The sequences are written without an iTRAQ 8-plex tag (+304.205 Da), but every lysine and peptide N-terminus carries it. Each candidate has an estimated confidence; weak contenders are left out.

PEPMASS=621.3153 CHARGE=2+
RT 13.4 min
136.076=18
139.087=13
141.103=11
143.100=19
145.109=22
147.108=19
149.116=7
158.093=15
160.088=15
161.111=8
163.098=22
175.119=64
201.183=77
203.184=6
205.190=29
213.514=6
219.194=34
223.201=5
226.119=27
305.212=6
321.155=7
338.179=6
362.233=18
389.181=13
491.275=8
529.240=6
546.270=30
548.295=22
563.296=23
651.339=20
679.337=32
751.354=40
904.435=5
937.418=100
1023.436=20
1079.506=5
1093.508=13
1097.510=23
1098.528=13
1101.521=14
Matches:
1) GEGMPQYR: 0.99
Modifications: only the fixed ones | Calculated monoisotopic mass: 1240.6177 Da | Mass error: -1.3 ppm | Share of listed intensity explained: 39% | Bond coverage: 6 of 7 | Source protein: DnaJ homolog subfamily A member 2 (A0A3Q1F4J3) | Protein positions: 315-322 | Organism: Acanthochromis polyacanthus | Order not fixed by the main ion series: P5-Q6
Explained peaks: {"y1": 175.12, "y2": 338.18, "y4": 563.30, "y6": 751.35, "b1": 362.23, "b2": 491.28, "b3": 548.30, "b4": 679.34, "b6": 904.44, "y1-NH3": 158.09, "y2-NH3": 321.16, "y4-NH3": 546.27, "a4": 651.34, "internal PQY": 389.18, "imm Y": 136.08, "whole tag": 305.21}

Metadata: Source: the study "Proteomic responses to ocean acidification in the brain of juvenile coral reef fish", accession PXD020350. Sample organism: Acanthochromis polyacanthus. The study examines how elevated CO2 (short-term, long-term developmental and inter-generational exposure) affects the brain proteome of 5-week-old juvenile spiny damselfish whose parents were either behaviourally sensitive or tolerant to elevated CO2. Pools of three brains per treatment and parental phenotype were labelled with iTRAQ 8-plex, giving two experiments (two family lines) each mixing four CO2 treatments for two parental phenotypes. Sample conditions: material: whole brain; time: juvenile, 5 weeks old; extract: protein, tryptic peptides, SCX fractionated; mixed channels: control and elevated CO2 (short-term, long-term, inter-generational) for sensitive and tolerant parental phenotypes. Proteins were digested with trypsin. The data come from Q Exactive HF.